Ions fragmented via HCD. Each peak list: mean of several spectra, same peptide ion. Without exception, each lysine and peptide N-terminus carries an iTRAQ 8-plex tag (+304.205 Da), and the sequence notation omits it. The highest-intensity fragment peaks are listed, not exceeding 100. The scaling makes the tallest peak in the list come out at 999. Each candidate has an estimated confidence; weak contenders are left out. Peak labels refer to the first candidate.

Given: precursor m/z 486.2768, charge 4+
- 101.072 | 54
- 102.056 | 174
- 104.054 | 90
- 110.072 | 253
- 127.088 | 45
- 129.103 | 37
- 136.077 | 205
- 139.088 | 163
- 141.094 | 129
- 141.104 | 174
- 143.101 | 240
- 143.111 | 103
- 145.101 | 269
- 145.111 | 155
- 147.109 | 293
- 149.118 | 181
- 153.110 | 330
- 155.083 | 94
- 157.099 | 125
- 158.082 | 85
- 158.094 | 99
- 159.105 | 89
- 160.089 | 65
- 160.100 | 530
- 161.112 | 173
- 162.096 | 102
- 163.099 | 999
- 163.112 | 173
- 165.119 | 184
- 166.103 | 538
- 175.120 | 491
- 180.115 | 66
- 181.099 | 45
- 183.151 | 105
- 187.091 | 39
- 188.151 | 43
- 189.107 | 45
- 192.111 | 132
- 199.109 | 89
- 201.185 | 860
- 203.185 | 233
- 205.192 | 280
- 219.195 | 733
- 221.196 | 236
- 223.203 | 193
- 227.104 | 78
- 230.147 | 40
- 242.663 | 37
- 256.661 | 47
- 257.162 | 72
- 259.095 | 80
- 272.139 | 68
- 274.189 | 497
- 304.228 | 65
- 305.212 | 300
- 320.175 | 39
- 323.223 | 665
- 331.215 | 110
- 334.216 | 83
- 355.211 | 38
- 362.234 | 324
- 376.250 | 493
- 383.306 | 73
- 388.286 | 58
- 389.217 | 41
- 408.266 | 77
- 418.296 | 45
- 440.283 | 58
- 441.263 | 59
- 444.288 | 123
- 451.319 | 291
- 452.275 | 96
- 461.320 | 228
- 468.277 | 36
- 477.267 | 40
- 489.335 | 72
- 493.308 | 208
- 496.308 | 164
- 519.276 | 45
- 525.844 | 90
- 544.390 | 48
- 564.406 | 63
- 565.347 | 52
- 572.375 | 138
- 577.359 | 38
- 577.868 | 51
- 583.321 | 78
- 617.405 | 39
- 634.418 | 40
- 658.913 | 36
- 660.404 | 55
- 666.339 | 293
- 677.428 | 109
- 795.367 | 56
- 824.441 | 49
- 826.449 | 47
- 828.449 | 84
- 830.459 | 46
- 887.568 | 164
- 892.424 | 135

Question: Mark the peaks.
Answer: 175.120 is y(1) +R; 274.189 is y(2) +V; 389.217 is y(3) +D; 795.367 is y(6) +ENY; 892.424 is y(7) +P; 376.250 is b(1) +A; 489.335 is b(2) +L; 461.320 is b(3)²⁺ +K; 525.844 is b(4)²⁺ +E; 158.094 is y(1)-NH3; 257.162 is y(2)-NH3; 826.449 is b(9)-NH3²⁺; 102.056 is imm. E; 136.077 is imm. Y; 305.212 is tag ion

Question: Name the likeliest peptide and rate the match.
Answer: ALKEPENYDVR
P(correct): 99%
Not ruled out: nothing close

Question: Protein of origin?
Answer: NADPH-dependent aldehyde reductase YqhD (yqhD, Q46856), residues 231 to 241.